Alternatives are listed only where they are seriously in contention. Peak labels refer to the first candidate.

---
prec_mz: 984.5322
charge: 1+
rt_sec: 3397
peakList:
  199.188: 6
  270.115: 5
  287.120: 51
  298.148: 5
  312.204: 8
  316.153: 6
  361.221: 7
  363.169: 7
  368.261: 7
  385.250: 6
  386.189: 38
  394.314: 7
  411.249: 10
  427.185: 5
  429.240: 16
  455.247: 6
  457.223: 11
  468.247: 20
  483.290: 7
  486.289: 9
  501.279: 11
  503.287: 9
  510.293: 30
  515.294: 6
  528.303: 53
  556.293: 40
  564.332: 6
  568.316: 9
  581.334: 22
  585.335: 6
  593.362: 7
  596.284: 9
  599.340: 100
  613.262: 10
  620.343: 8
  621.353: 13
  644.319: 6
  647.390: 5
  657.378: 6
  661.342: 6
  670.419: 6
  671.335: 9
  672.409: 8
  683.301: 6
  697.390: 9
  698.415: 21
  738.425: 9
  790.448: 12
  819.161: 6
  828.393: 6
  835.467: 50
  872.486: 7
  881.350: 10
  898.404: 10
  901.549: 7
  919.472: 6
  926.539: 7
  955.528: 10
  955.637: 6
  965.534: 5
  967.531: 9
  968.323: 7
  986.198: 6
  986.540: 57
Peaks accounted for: y2 = 287.12; y3 = 386.19; y4 = 457.22; y5 = 556.29; y6 = 671.34; b4 = 429.24; b5 = 528.30; b6 = 599.34; b7 = 698.42; b8 = 835.47; b5-H2O = 510.29; b6-H2O = 581.33; a7 = 670.42; precursor-NH3 = 967.53
Rank 1: SLLDVAVHM (high)
Mods: none
Precursor mass error: +14.1 ppm
Bonds covered: 6 of 8
Protein match: E3 SUMO-protein ligase ZBED1 (ZBED1, O96006)
Organism: Homo sapiens

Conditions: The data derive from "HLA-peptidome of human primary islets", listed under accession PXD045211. Organism(s): Homo sapiens. Experimental condition: material: pancreatic islets; clinical group: non-diabetic donor; treatment: none (untreated); extract: HLA class I-bound peptides (W6/32 immunoprecipitation). The peptides were not produced by a protease digestion step. The spectra were recorded on timsTOF SCP.